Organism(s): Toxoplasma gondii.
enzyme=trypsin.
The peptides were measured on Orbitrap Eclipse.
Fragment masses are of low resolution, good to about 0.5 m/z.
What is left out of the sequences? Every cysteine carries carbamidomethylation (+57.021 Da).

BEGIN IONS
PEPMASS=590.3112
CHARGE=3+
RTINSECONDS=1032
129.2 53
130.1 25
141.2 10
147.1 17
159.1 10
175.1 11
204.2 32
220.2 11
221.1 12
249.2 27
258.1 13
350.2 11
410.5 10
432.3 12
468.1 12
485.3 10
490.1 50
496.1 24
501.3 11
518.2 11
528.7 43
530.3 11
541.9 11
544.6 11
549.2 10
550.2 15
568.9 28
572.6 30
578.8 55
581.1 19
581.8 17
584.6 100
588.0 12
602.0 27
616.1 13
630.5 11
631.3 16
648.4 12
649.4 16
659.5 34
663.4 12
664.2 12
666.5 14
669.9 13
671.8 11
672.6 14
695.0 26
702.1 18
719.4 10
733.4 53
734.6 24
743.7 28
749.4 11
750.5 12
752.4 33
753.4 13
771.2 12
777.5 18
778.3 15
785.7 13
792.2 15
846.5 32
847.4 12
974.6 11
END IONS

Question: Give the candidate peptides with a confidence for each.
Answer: QHTAEVEKLSQSQVGK (firm, 99%)

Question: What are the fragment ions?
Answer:
129.2 y1-H2O
147.1 y1
204.2 y2
249.2 b2-NH3
350.2 b3-NH3
501.3 y5-NH3
518.2 y5
549.2 b5-H2O
584.6 precursor-H2O^3
602.0 y11^2
648.4 b6-H2O
649.4 b6-NH3
666.5 y12^2 or b6
669.9 b12^2
702.1 y13^2
733.4 y7
734.6 y7 iso1
752.4 y14^2
846.5 y8
847.4 y8 iso1
974.6 y9

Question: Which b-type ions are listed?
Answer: b12.

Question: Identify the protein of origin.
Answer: Uncharacterized protein (TGME49_244470, S8GFE9), residues 1690 to 1705.